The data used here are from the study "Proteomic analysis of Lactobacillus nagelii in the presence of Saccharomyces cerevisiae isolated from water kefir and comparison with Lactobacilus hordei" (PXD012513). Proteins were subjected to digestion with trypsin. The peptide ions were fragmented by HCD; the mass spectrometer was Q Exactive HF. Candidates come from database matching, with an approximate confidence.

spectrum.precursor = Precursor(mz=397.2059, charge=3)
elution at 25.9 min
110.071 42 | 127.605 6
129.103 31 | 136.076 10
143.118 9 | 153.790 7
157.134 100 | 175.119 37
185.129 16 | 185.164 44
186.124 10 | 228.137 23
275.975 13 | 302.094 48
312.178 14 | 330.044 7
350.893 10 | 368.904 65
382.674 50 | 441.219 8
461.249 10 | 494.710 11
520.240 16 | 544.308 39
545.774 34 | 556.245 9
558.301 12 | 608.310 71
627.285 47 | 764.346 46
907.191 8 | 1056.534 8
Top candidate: VLNVHADEHR
How sure: 99%
Also possible: -
Formula: C50H80N18O16 | Error: -3.4 ppm | Share of listed intensity explained: 38% | Protein match: 30S ribosomal protein S1 (BSQ49_06375, A0A3S6QPJ1) | Position in protein: 340-349 | Precursor neutral mass: 1188.596 Da | Stretches of unproven order: L2-V4
Identified fragments:
175.119,y1+
312.178,y2+
441.219,y3+
556.245,y4+
627.285,y5+
764.346,y6+
382.674,y6++
545.774,y9++
185.164,a2+
110.071,imm H